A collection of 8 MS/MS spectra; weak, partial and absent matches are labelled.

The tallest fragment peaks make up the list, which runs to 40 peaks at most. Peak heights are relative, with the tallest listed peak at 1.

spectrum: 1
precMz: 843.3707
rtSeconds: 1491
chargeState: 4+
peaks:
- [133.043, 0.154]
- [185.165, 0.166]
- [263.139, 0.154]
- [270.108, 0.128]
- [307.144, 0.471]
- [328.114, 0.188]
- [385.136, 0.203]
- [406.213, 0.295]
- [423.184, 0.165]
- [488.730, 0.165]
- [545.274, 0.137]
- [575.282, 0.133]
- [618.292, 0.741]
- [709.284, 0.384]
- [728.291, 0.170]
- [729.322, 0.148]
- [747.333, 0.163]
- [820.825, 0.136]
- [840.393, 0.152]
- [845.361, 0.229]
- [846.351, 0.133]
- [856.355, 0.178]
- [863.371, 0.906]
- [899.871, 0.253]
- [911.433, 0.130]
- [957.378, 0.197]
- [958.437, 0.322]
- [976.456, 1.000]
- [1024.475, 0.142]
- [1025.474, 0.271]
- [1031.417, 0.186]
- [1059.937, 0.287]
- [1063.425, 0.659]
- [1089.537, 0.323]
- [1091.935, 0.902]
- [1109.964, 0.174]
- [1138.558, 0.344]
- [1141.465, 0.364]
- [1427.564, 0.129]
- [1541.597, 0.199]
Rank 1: QIC[+57.0215]PYGSGIIVGPDDSAVDM[+15.9949]DEC[+57.0215]KEPDVC[+57.0215]K (confidence 90%)
Modified residues: carbamidomethylation on C3, oxidation on M20, carbamidomethylation on C23 and carbamidomethylation on C29
Chemical formula: C139H220N36O53S4
Backbone bonds with an ion: 14 of 29
Protein: Fibrillin-1 (FBN1, P35555)
Precursor neutral mass: 3369.454 Da
Labelled peaks: imm C(cam) 133.043, int GPD 270.108, y2 307.144, int PDD 328.114, int GPDD 385.136, y3 406.213, int PYGSGI 575.282, y5 618.292, y18+++ 709.284, y19+++ 728.291, y6-H2O 729.322, y6 747.333, y13++ 820.825, b8-H2O 845.361, b8-NH3 846.351, y14++ 856.355, b8 863.371, y15++ 899.871, y16++ 957.378, b9-H2O 958.437, b9 976.456, y18-CH4SO++ 1031.417, y19-CH4SO++ 1059.937, y18++ 1063.425, b10 1089.537, y19++ 1091.935, y20++ 1141.465, y12 1541.597

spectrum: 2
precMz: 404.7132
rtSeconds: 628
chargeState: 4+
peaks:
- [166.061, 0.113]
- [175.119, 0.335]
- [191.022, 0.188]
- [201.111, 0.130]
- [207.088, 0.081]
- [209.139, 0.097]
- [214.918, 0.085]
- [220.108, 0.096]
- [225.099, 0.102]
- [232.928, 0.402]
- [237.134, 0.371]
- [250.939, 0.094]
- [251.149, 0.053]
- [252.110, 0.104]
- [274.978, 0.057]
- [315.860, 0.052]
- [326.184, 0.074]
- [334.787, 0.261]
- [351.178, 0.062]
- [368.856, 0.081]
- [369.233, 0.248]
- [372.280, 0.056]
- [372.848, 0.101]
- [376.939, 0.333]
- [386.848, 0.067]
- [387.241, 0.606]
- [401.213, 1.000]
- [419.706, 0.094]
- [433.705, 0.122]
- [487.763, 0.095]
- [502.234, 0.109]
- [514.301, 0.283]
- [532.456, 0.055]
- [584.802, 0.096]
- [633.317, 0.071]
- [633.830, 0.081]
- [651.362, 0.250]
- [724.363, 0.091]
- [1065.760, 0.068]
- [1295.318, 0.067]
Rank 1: VHNPGHSHVHLPER (confidence 99%)
Modified residues: none
Chemical formula: C70H106N26O19
Backbone bonds with an ion: 9 of 13
Protein: Zinc transporter ZIP10 (SLC39A10, Q9ULF5)
Precursor neutral mass: 1614.824 Da
Labelled peaks: y1 175.119, y3++ 201.111, int HS-H2O 207.088, a2 209.139, int HS 225.099, b2 237.134, int HL 251.149, int HN 252.110, y5++ 326.184, b3 351.178, y3 401.213, b8++ 433.705, y8++ 487.763, y4 514.301, y10++ 584.802, y5 651.362

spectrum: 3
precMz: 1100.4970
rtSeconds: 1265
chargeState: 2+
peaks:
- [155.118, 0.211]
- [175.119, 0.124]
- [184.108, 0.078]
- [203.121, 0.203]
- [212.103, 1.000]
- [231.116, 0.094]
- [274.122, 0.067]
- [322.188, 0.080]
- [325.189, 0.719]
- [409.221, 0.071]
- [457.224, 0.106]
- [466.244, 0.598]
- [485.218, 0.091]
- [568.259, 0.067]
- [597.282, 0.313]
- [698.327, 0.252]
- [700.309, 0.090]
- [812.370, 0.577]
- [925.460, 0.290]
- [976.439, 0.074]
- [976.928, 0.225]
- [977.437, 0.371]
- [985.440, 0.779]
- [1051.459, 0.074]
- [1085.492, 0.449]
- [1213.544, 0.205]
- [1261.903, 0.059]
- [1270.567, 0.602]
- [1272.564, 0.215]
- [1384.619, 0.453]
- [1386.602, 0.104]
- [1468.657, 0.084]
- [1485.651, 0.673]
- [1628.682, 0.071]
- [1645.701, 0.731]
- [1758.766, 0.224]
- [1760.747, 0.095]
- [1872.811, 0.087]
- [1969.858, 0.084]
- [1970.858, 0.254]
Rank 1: VMPNLC[+57.0215]TNGQC[+57.0215]INTMGSFR (confidence 99%)
Modified residues: carbamidomethylation on C6 and carbamidomethylation on C11
Chemical formula: C89H146N28O29S4
Backbone bonds with an ion: 17 of 18
Protein: Fibrillin-2 (FBN2, P35556)
Precursor neutral mass: 2198.979 Da
Labelled peaks: y1 175.119, int PN-CO 184.108, a2 203.121, int PN 212.103, b2 231.116, int LC[+57.0215] 274.122, y2 322.188, int PNL 325.189, y3 409.221, y4 466.244, int PNLC[+57.0215] 485.218, y5 597.282, y6 698.327, int PNLC[+57.0215]TN 700.309, y7 812.370, y8 925.460, y17-H2O++ 976.439, y17-NH3++ 976.928, y17-NH3++ iso1 977.437, y17++ 985.440, y9 1085.492, y10 1213.544, y11 1270.567, y12 1384.619, y13-NH3 1468.657, y13 1485.651, y14-NH3 1628.682, y14 1645.701, y15 1758.766, y16 1872.811, y17 1969.858

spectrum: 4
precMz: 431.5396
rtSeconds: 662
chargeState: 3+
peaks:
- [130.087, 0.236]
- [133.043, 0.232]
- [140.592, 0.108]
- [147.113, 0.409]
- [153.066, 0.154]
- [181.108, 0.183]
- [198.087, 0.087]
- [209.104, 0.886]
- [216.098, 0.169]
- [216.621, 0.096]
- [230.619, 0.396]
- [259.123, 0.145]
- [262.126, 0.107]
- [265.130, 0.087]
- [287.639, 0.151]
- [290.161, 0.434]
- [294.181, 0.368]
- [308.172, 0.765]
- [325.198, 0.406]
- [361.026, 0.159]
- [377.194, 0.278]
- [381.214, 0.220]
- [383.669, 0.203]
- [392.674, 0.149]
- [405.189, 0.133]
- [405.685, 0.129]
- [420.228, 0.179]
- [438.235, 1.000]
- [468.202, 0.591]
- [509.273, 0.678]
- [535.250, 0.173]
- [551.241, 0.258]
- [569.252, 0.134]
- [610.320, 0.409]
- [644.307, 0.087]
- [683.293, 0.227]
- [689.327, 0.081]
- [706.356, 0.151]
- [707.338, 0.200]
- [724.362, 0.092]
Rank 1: HAVC[+57.0215]TNTAGSFK (confidence 99%)
Modified residues: carbamidomethylation on C4
Chemical formula: C54H85N17O18S
Backbone bonds with an ion: 10 of 11
Protein: Fibrillin-1 (FBN1, P35555)
Precursor neutral mass: 1291.597 Da
Labelled peaks: y1-NH3 130.087, imm C(cam) 133.043, y1 147.113, a2 181.108, int TN-H2O 198.087, b2 209.104, int TN 216.098, b3-H2O 290.161, y2 294.181, b3 308.172, y3 381.214, b7-H2O++ 383.669, b7++ 392.674, y4-H2O 420.228, y4 438.235, b4 468.202, y5 509.273, b5-H2O 551.241, b5 569.252, y6 610.320, b6 683.293, y7-H2O 706.356, y7-NH3 707.338, y7 724.362

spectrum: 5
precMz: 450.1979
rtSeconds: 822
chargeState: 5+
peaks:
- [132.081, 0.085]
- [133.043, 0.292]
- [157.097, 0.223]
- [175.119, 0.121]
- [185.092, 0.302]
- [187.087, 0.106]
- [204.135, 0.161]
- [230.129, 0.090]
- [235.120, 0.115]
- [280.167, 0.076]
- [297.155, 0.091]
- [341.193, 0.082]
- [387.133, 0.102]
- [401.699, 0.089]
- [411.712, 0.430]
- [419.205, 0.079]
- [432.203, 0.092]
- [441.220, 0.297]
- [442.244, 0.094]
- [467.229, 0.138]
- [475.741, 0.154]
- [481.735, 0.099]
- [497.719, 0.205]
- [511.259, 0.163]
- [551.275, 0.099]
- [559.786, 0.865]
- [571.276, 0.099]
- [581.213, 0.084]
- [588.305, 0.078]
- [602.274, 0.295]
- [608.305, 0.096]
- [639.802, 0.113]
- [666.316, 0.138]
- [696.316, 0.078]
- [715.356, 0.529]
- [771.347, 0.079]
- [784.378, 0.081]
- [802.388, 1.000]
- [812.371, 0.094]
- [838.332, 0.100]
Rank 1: AWGHPC[+57.0215]EMC[+57.0215]PAQPHPC[+57.0215]RR (confidence 90%)
Modified residues: carbamidomethylation on C6, carbamidomethylation on C9 and carbamidomethylation on C16
Chemical formula: C93H139N33O25S4
Backbone bonds with an ion: 8 of 17
Protein: Fibrillin-1 (FBN1, P35555)
Precursor neutral mass: 2245.953 Da
Labelled peaks: imm C(cam) 133.043, y1 175.119, a2 230.129, int PAQ 297.155, int PC[+57.0215]E 387.133, y6++ 411.712, y7-NH3++ 467.229, y7++ 475.741, y8++ 511.259, y9-NH3++ 551.275, y9++ 559.786, y4-NH3 571.276, y4 588.305, y10++ 639.802, b7 838.332

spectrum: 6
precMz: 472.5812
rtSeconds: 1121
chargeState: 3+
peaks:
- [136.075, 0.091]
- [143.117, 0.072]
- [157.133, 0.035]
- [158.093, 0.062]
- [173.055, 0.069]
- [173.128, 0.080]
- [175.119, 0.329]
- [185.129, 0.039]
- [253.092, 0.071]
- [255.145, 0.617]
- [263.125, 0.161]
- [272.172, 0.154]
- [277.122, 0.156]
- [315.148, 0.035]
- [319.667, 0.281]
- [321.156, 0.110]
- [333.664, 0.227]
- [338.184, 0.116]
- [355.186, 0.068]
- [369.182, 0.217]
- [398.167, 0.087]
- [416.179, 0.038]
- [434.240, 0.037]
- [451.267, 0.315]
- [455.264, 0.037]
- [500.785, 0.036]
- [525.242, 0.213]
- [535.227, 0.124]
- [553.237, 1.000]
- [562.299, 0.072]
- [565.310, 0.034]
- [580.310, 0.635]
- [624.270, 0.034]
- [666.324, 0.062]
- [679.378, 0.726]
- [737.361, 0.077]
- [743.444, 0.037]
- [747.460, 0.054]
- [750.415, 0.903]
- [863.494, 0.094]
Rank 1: GDKDHIAVELYR (confidence 99%)
Modified residues: none
Chemical formula: C62H98N18O20
Backbone bonds with an ion: 9 of 11
Protein: Slit homolog 2 protein (SLIT2, O94813)
Precursor neutral mass: 1414.722 Da
Labelled peaks: imm Y 136.075, int IA-CO 157.133, y1-NH3 158.093, b2 173.055, y1 175.119, int IA 185.129, int DH 253.092, b5++ 277.122, y2-NH3 321.156, b6++ 333.664, y2 338.184, b7++ 369.182, b4-H2O 398.167, b4 416.179, y3-NH3 434.240, y3 451.267, y8++ 500.785, a5 525.242, b5-H2O 535.227, b5 553.237, y4-H2O 562.299, y4 580.310, b6 666.324, y5 679.378, b7 737.361, y6 750.415, y7 863.494

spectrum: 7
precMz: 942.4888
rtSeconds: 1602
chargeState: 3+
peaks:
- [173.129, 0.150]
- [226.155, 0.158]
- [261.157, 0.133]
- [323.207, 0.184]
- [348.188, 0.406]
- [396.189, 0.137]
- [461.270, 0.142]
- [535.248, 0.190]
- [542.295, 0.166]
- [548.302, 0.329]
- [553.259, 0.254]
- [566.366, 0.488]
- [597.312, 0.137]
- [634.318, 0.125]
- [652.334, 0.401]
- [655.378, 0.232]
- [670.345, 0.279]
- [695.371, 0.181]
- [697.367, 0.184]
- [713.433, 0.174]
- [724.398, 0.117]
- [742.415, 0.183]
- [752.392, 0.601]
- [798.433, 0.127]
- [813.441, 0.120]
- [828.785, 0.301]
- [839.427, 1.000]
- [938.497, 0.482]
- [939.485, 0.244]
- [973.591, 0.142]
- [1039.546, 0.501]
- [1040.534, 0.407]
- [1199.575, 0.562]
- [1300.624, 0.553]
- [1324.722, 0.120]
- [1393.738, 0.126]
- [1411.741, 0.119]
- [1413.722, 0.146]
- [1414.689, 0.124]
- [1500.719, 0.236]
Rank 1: none found
Precursor neutral mass: 2824.445 Da

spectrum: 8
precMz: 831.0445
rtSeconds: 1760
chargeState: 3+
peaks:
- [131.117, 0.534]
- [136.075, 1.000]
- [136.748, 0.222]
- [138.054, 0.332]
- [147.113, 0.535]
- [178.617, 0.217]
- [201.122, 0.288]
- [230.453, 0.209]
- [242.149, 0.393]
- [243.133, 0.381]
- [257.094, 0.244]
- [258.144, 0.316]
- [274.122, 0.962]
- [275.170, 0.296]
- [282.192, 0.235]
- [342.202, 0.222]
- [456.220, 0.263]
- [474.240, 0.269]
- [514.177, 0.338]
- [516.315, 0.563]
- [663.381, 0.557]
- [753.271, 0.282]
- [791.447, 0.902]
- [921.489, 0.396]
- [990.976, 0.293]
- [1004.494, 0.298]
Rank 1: LC[+57.0215]SLLDSEDYNTC[+57.0215]EGAFGALQK (confidence 90%)
Modified residues: carbamidomethylation on C2 and carbamidomethylation on C13
Chemical formula: C105H163N27O39S2
Backbone bonds with an ion: 7 of 21
Protein: Transportin-1 (TNPO1, Q92973)
Precursor neutral mass: 2490.112 Da
Labelled peaks: imm Y 136.075, y1 147.113, int SL 201.122, int LQ 242.149, y2-NH3 258.144, b2 274.122, y2 275.170, int LLD 342.202, b4-H2O 456.220, b4 474.240, y5 516.315, y6 663.381, y8 791.447

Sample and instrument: Taxonomy: Homo sapiens. The study maps O-glucosylation of EGF repeats on fibrillin-1, fibrillin-2 and LTBP1 by the O-glucosyltransferases POGLUT2 and POGLUT3. Endogenous FBN1 immunoprecipitated from primary dermal fibroblast medium and recombinant protein fragments expressed in wild-type or POGLUT2/3 double-knockout HEK293T cells were digested and analysed by LC-MS/MS to find and quantify modified peptides. Peptides were produced with trypsin as the protease. Fragmentation was carried out by HCD, with Q Exactive as the instrument.